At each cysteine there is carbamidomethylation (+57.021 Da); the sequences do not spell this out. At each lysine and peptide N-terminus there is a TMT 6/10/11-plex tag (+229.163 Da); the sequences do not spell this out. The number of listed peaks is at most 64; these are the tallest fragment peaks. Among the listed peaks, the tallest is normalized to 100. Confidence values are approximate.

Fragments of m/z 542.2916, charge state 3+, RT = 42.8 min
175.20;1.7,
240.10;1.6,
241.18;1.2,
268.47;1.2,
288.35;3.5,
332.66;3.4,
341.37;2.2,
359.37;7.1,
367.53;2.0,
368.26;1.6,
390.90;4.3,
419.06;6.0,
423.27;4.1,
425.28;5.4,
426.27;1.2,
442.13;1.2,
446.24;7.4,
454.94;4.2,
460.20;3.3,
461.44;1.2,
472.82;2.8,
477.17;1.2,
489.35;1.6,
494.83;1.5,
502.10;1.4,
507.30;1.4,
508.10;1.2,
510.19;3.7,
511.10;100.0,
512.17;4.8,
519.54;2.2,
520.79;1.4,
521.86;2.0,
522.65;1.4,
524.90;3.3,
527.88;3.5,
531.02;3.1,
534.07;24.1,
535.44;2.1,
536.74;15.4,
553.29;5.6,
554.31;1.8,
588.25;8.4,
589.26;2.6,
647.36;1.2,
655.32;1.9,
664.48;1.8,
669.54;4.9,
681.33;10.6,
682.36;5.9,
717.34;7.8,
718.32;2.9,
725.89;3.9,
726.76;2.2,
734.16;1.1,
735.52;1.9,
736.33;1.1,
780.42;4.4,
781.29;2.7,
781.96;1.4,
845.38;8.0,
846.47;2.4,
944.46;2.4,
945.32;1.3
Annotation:
mz,ion
425.28,y3
553.29,y4
681.33,y5
341.37,y5(2+)
780.42,y6
390.90,y6(2+)
454.94,y7(2+)
460.20,b2
588.25,b3
717.34,b4
845.38,b5
944.46,b6
472.82,b6(2+)
536.74,b7(2+)
669.54,b9(2+)
725.89,b10(2+)
426.27,y3 isotope
554.31,y4 isotope
589.26,b3 isotope
682.36,y5 isotope
718.32,b4 isotope
781.29,y6 isotope
846.47,b5 isotope
945.32,b6 isotope
Peptide candidates:
- ETQEQVQQHLR, 99%
Explained intensity: 35%
From protein: GED domain-containing protein (PAPYR_2511, A0ABQ8UPG4)
Taxon: Paratrimastix pyriformis
Measured neutral mass: 1623.853 Da

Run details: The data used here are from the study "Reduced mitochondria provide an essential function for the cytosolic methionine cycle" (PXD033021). Sample organism: Paratrimastix pyriformis. Sample details: material: cells; tmt channels: differential centrifugation subcellular fractions (LOPIT). Digestion protease: trypsin. Peptides were fragmented with CID and the spectra were recorded on Orbitrap Fusion. Fragment tolerance: 0.5 m/z.